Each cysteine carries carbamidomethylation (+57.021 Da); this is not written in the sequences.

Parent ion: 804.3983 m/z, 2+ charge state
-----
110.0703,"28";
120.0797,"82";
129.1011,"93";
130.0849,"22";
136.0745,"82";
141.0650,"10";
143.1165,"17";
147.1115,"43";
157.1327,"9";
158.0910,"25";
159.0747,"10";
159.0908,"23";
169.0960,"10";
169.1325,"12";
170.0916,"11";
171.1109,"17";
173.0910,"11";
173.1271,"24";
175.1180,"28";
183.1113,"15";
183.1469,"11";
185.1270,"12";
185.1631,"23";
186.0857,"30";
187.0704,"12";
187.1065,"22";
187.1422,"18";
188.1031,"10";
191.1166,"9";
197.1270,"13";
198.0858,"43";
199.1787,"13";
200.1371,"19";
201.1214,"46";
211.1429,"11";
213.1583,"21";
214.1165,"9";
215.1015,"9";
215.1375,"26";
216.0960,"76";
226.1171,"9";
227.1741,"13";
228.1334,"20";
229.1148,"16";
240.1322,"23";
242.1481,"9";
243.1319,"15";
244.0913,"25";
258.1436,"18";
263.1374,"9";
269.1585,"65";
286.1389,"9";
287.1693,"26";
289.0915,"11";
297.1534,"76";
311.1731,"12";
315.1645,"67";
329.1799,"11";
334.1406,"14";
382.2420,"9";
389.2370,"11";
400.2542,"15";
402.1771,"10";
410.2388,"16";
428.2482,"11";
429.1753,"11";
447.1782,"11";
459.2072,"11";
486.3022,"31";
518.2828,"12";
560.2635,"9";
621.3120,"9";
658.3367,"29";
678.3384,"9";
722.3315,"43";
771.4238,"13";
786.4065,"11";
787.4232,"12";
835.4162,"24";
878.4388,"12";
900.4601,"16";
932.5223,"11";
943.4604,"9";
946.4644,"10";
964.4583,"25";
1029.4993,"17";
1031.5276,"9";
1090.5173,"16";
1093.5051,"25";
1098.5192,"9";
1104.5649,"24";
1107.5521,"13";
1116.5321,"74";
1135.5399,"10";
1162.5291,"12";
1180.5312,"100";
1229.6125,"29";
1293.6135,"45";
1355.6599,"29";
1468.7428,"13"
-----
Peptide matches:
1. GGTVISEEIGM[+15.9949]ELEK | 99%
Formula: C67H114N16O27S
Calculated mass: 1606.7760 Da
Precursor error: +3.8 ppm
Share of listed intensity explained: 45%
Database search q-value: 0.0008
Peptide ends: one end was not made by the enzyme
Ions assigned: 147.11: y1, 389.24: y3, 518.28: y4, 722.33: y6, 835.42: y7, 964.46: y8, 1093.51: y9, 1180.53: y10, 1293.61: y11, 216.10: b3, 315.16: b4, 428.25: b5, 943.46: b10, 129.10: y1-H2O, 130.08: y1-NH3, 258.14: y2-H2O, 658.34: y6-CH4SO, 771.42: y7-CH4SO, 900.46: y8-CH4SO, 1029.50: y9-CH4SO, 1116.53: y10-CH4SO, 1162.53: y10-H2O, 1229.61: y11-CH4SO, 198.09: b3-H2O, 297.15: b4-H2O, 410.24: b5-H2O, 188.10: a3, 287.17: a4, 400.25: a5, 459.21: int ISEE

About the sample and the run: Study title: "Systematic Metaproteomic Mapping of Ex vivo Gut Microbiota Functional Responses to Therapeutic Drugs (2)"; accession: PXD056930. Recorded for this sample: organism: human gut metagenome; material: feces (ex vivo cultured gut microbiota). Cleaved with trypsin. MS2 spectra: HCD, acquired on Orbitrap Exploris 480.